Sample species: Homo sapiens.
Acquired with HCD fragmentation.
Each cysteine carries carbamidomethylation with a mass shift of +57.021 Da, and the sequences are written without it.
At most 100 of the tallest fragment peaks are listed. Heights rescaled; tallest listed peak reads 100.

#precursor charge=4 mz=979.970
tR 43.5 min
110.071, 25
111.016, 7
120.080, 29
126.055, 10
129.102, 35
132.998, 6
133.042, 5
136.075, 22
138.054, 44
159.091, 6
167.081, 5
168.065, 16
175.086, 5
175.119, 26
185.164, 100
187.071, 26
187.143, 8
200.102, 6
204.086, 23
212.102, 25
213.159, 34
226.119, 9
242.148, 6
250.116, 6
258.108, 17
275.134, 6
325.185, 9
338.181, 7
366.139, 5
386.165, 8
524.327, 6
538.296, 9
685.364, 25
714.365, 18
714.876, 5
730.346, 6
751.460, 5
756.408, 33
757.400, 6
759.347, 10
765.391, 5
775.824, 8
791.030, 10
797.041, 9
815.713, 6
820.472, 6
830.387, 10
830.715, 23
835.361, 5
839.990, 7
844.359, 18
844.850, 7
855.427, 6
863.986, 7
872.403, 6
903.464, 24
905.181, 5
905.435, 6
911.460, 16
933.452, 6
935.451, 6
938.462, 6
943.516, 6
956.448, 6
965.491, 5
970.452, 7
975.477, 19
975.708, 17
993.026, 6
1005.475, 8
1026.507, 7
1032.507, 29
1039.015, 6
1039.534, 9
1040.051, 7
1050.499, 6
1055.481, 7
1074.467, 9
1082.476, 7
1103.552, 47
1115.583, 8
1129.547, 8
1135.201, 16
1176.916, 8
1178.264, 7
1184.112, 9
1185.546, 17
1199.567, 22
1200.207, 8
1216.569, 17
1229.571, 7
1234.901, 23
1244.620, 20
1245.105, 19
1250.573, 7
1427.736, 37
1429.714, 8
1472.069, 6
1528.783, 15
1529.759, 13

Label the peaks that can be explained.
175.119 (y1), 338.181 (y2), 538.296 (y4), 685.364 (y5), 756.408 (y6), 903.464 (y7), 1032.507 (y8), 1103.552 (y9), 1427.736 (y12), 714.365 (y12^2), 1528.783 (y13), 1115.583 (y19^2), 1184.112 (y20^2), 1135.201 (y29^3), 933.452 (y32^4), 187.071 (b2), 258.108 (b3), 386.165 (b4), 730.346 (b7), 1055.481 (b10), 775.824 (b14^2), 844.359 (b15^2), 1074.467 (b19^2), 759.347 (b20^3), 797.041 (b21^3), 830.715 (b22^3), 1005.475 (b27^3), 835.361 (b15-H2O^2), 975.477 (p-H2O^4), 975.708 (p-NH3^4), 200.102 (internal-AQ), 212.102 (internal-PN), 325.185 (internal-PNL), 110.071 (immonium H), 120.080 (immonium F), 136.075 (immonium Y)

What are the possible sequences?
DAAQKTDTSHHDQDHPTFN[+0.9840]KITPNLAEFAFSLYR
ID confidence: 0.98
Not ruled out: nothing close